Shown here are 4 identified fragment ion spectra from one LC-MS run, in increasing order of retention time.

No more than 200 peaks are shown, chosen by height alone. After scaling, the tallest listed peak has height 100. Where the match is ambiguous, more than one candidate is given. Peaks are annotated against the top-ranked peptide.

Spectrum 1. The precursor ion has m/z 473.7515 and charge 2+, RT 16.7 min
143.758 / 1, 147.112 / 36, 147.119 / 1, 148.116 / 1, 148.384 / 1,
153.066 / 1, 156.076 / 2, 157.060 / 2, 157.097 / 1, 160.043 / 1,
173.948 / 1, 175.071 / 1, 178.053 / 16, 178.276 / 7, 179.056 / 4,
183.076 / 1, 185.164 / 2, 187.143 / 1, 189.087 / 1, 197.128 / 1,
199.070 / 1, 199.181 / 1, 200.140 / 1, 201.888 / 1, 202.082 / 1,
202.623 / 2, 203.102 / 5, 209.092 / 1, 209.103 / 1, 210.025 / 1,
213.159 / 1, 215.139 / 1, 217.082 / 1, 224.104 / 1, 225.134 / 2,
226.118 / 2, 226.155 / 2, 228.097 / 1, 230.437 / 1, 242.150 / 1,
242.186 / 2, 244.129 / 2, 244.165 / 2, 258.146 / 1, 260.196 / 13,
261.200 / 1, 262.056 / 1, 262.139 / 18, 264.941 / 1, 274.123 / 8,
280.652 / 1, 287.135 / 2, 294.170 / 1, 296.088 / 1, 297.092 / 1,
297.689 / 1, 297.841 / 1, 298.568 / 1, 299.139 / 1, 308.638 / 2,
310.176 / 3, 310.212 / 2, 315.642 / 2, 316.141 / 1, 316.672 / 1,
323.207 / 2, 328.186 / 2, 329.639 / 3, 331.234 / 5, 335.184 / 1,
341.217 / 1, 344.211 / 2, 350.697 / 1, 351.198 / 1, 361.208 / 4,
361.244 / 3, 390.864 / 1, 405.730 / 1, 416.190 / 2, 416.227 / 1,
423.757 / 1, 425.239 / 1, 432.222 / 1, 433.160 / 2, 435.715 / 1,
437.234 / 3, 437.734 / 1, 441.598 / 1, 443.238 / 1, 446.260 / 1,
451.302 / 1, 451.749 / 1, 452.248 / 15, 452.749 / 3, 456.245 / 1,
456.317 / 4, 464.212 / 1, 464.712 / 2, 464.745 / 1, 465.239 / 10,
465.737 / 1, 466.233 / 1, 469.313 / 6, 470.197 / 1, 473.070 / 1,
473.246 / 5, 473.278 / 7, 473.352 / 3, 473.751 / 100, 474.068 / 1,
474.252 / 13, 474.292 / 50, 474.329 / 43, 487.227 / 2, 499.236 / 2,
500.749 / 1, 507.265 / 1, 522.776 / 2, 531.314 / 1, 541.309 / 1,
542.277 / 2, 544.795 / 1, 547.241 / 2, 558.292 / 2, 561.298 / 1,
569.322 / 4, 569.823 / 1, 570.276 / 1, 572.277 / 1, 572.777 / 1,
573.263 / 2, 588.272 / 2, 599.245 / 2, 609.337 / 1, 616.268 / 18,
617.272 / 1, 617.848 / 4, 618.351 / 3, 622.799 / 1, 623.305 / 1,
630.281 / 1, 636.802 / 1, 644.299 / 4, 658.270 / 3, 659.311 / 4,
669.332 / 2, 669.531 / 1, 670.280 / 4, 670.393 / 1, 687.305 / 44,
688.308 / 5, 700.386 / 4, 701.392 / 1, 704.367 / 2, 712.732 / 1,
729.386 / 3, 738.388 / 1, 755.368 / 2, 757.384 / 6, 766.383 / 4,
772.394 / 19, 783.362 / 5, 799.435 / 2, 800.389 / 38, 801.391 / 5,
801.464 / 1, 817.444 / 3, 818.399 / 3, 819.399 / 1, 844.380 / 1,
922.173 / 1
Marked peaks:
ion	m/z
y1 +K	147.112
y2 +L	260.196
y3 +A	331.234
y5 +AE	531.314
y6^2+ +R	344.211
b3 +[Carbamyl]-SER	416.190
b4 +A	487.227
b5 +E	616.268
b5^2+	308.638
b6 +A	687.305
b7 +L	800.389
y2-18	242.186
y6-17	670.393
y7-17	799.435
b4-17	470.197
b5-17	599.245
b6-17	670.280
b7-17	783.362
a5	588.272
a6	659.311
a7	772.394
parent-18^2+	464.745
parent-17^2+	465.239
parent^2+	473.751
y1 iso1	148.116
y2 iso1	261.200
parent-17^2+ iso1	465.737
parent^2+ iso1	474.252
b5 iso1	617.272
b6 iso1	688.308
b7 iso1	801.391
Best match: [Carbamyl]-SERAEALK [85%]
PTMs: carbamylation on the N-terminus | Chemical formula: C38H67N13O15 | Error: +0.5 ppm | Neutral mass: 945.488 Da

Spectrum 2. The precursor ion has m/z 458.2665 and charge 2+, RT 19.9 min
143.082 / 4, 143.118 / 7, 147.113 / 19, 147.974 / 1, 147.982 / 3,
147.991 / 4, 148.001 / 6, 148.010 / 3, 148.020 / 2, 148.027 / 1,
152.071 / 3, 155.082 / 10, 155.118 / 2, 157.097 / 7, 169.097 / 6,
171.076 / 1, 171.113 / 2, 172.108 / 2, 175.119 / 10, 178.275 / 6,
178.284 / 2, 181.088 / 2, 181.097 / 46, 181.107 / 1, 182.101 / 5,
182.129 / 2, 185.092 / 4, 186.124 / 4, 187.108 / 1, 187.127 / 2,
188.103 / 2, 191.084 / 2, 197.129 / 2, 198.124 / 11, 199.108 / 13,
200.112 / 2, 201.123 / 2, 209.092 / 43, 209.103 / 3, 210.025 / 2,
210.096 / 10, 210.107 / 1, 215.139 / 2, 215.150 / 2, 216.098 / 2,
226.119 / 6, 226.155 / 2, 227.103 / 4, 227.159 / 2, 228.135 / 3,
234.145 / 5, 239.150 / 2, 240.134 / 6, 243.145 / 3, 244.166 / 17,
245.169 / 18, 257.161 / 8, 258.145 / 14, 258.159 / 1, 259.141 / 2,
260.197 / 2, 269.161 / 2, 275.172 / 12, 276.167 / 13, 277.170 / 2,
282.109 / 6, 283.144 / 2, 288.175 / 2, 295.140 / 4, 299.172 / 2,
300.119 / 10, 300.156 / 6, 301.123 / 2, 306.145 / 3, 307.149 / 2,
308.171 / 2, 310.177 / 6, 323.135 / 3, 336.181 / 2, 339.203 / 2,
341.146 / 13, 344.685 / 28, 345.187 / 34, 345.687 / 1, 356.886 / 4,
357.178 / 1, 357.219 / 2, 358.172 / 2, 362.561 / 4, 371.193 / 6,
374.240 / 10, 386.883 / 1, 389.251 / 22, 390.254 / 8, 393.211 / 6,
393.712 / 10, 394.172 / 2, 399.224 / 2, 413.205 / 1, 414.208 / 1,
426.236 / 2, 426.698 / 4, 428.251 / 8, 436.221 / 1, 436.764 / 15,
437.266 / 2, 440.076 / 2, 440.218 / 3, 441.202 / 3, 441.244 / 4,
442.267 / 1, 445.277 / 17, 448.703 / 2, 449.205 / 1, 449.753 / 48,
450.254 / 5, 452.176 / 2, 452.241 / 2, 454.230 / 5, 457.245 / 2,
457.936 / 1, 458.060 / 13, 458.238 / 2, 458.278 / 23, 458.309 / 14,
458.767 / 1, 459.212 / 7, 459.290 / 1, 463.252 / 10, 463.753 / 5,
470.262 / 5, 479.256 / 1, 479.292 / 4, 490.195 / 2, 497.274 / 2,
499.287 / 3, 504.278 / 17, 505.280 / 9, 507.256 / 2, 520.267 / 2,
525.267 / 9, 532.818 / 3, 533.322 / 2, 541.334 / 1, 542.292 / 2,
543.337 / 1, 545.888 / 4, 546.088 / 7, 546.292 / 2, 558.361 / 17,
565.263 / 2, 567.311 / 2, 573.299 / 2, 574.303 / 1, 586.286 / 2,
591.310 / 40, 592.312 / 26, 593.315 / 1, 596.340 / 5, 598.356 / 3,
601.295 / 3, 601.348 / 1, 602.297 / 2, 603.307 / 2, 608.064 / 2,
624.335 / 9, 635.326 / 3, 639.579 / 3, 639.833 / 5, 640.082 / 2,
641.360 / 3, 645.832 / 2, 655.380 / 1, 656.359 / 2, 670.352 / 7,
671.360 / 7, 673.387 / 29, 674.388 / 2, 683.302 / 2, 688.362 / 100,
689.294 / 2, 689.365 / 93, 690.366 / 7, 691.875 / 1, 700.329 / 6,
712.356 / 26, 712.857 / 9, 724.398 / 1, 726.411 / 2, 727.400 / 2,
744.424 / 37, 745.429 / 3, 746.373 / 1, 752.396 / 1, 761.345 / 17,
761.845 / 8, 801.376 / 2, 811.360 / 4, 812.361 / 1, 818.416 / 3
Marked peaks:
ion	m/z
y1 +K	147.113
y2 +Q	275.172
y3 +V	374.240
y4 +A	445.277
y5 +L	558.361
y6 +D	673.387
y7 +A	744.424
b1 +[Carbamyl]-K	172.108
b2 +A	243.145
b3 +D	358.172
b5 +LA	542.292
b6 +V	641.360
y2-18	257.161
y2-17	258.145
y4-17	428.251
y5-17	541.334
y6-18	655.380
y6-17	656.359
y7-18	726.411
y7-17	727.400
b2-17	226.119
b3-17	341.146
b4-17	454.230
b5-17	525.267
b6-17	624.335
b7-17	752.396
a2	215.150
parent-17^2+	449.753
internal AVQ	299.172
internal ADL	300.156
internal ADLA	371.193
internal DLAV	399.224
parent-17^2+ iso1	450.254
y6 iso1	674.388
y7 iso1	745.429
Best match: [Carbamyl]-KADLAVQK [90%]
PTMs: carbamylation on the N-terminus | Chemical formula: C39H70N12O13 | Error: -0.1 ppm | From protein: Breast cancer type 1 susceptibility protein (BRCA1, P38398) | Neutral mass: 914.518 Da

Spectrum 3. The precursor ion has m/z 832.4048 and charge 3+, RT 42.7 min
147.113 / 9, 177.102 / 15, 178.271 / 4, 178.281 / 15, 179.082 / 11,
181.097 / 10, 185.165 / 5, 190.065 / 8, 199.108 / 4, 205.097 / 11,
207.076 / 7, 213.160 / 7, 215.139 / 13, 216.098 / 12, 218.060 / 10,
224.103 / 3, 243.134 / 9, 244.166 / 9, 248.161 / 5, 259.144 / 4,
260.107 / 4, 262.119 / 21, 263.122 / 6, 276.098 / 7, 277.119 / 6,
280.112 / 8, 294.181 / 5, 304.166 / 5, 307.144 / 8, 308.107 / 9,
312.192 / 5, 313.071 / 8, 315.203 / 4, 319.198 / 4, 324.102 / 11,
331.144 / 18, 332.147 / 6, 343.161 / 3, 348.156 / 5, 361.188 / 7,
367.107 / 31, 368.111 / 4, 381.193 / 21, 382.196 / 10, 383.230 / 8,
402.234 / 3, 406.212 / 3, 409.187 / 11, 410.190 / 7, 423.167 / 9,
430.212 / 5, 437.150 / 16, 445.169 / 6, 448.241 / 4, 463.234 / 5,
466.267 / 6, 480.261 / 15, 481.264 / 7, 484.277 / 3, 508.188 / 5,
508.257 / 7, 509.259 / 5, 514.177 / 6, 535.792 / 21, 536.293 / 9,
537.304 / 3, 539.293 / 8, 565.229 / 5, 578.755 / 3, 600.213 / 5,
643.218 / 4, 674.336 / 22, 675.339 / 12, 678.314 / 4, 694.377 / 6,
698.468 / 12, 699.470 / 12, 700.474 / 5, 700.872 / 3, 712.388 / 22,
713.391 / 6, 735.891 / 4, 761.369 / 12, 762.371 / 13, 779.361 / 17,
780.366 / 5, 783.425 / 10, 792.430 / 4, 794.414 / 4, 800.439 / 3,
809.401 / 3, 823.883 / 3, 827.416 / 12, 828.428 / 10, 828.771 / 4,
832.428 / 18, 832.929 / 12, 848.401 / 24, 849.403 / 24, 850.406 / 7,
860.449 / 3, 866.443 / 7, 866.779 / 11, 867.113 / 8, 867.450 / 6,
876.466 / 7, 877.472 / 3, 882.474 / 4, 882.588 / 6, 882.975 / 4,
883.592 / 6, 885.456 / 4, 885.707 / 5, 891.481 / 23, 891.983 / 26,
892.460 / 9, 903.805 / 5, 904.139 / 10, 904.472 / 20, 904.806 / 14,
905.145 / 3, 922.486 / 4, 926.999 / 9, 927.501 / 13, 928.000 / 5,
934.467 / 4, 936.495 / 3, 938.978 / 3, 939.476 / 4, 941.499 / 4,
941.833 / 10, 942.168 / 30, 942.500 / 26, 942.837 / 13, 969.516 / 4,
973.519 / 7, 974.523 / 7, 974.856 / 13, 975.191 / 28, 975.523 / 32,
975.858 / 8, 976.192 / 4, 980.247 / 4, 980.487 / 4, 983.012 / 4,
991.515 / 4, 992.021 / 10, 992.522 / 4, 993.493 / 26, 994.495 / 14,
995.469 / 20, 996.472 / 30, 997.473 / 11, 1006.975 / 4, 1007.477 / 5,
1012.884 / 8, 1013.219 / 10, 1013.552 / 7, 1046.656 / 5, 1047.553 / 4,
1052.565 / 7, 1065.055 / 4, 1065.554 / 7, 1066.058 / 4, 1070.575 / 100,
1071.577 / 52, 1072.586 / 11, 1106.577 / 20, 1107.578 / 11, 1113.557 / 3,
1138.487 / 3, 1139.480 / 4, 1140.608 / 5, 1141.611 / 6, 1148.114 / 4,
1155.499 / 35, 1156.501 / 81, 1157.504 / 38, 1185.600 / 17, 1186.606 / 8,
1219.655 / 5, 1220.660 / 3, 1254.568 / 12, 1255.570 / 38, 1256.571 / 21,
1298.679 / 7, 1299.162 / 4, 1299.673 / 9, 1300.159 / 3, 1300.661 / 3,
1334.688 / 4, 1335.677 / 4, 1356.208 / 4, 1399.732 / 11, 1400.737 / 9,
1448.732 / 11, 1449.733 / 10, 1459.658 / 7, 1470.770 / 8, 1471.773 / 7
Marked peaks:
ion	m/z
y1 +K	147.113
y2 +P	244.166
y3 +A	315.203
y4 +S	402.234
y5 +H	539.293
y8 +HTV	876.466
y9 +P	973.519
y10 +P	1070.575
y10^2+	535.792
y11 +D	1185.600
y12 +L	1298.679
y13 +T	1399.732
y14 +A	1470.770
y14^2+	735.891
y15^2+ +L	792.430
y17^2+ +PT	891.481
y18^2+ +A	926.999
y19^2+ +E	991.515
y20^2+ +F	1065.055
b1 +[Carbamyl]-Y	207.076
b2 +C[Carbamidomethyl]	367.107
b3 +F	514.177
b4 +E	643.218
y10-18	1052.565
y15-18^2+	783.425
y17-18^2+	882.474
y19-17^2+	983.012
a1	179.082
internal PTL-18	294.181
internal PTL	312.192
internal FEA	348.156
internal APTL	383.230
internal C[Carbamidomethyl]FE	437.150
internal PTLAT	484.277
internal C[Carbamidomethyl]FEA	508.188
b2 iso1	368.111
y10^2+ iso1	536.293
y8 iso1	877.472
y17-18^2+ iso1	882.975
y17^2+ iso1	891.983
y18^2+ iso1	927.501
y18^2+ iso2	928.000
y9 iso1	974.523
y19^2+ iso1	992.021
y19^2+ iso2	992.522
y20^2+ iso1	1065.554
y20^2+ iso2	1066.058
y10 iso1	1071.577
y10 iso2	1072.586
y11 iso1	1186.606
y12 iso1	1299.673
y13 iso1	1400.737
y14 iso1	1471.773
Best match: [Carbamyl]-YC[Carbamidomethyl]FEAPTLATLDPPHTVHSAPK [85%]
PTMs: carbamylation on the N-terminus and carbamidomethylation on C2 | Chemical formula: C112H167N29O34S | Error: -1.0 ppm | From protein: DNA repair and recombination protein RAD54B (RAD54B, Q9Y620) | Neutral mass: 2494.193 Da

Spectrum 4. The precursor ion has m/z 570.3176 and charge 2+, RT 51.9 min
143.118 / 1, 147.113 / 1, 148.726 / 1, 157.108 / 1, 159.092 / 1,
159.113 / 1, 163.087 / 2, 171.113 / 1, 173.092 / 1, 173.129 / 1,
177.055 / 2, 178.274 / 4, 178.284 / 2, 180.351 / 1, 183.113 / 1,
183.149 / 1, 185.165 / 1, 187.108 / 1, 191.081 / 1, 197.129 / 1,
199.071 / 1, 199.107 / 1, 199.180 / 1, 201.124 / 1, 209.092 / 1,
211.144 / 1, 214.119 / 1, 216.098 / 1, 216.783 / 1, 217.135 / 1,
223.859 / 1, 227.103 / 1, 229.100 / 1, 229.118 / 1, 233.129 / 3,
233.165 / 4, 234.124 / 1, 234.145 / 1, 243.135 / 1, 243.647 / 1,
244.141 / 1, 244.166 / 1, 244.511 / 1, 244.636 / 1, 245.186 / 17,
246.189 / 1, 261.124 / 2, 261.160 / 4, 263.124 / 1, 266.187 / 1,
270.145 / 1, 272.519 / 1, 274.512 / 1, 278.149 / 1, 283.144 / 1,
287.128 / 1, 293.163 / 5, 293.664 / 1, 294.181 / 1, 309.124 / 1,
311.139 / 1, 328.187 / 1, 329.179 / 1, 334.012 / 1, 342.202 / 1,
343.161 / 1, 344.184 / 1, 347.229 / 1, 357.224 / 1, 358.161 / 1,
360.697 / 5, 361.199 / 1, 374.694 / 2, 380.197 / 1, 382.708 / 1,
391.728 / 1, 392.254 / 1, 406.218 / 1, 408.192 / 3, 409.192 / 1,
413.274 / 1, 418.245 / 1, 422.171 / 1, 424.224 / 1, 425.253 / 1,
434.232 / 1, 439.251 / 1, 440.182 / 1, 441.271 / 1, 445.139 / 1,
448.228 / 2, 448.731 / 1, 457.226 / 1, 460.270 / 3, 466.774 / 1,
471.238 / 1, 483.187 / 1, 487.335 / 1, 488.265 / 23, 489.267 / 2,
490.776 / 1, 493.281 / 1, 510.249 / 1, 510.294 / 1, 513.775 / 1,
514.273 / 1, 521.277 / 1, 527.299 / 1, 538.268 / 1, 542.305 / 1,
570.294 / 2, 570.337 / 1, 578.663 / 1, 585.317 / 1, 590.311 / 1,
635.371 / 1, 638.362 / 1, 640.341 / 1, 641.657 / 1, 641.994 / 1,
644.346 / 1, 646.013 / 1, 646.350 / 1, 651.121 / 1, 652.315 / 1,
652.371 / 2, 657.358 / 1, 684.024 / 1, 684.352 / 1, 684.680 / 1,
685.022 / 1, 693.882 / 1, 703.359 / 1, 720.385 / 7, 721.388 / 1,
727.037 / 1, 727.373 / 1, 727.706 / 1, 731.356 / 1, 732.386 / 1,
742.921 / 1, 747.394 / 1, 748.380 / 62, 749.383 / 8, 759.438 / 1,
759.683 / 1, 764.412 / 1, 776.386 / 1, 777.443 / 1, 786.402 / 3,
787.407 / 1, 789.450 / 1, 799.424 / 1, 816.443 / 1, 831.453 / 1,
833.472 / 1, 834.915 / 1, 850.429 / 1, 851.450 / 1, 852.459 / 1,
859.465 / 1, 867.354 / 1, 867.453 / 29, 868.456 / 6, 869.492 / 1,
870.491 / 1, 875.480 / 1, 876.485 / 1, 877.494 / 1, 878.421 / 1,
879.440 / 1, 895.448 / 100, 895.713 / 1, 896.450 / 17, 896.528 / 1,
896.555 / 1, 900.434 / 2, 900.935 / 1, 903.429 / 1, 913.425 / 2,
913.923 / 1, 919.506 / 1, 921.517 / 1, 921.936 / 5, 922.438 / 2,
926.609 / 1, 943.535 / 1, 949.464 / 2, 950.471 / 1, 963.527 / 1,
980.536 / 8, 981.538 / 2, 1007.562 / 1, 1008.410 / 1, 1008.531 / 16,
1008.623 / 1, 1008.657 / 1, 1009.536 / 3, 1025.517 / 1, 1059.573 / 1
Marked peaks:
ion	m/z
y2 +LL	245.186
y3 +F	392.254
y5 +PY	652.371
b3 +RSL	357.224
b4 +M	488.265
b4^2+	244.636
b5 +P	585.317
b5^2+	293.163
b6 +Y	748.380
b6^2+	374.694
b7 +F	895.448
b7^2+	448.228
b8 +L	1008.531
b4-17	471.238
b6-17	731.356
b7-17	878.421
a4	460.270
a6	720.385
a7	867.453
a8	980.536
internal SL-28	173.129
internal SL-18	183.113
internal SL	201.124
internal MP	229.100
internal PY-28	233.129
internal FL-28	233.165
internal PY	261.124
internal FL	261.160
internal YF-28	283.144
internal YF	311.139
internal PYF	408.192
internal YFL	424.224
internal PYFL	521.277
y2 iso1	246.189
b5^2+ iso1	293.664
internal PYF iso1	409.192
b7^2+ iso1	448.731
b4 iso1	489.267
a6 iso1	721.388
b6 iso1	749.383
a7 iso1	868.456
b7 iso1	896.450
a8 iso1	981.538
b8 iso1	1009.536
Best match: RSLMPYFLL [99%]
PTMs: none | Chemical formula: C55H86N12O12S | Error: -0.2 ppm | Neutral mass: 1138.621 Da | Specificity: one end was not made by the enzyme

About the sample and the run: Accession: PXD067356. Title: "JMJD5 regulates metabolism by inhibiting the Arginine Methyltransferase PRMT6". The study covers Homo sapiens and Mus musculus. Sample details: genotype: JMJD5 catalytically dead mutant. The peptides result from digestion with trypsin. Precursors were fragmented using HCD; instrument: Orbitrap Fusion Lumos.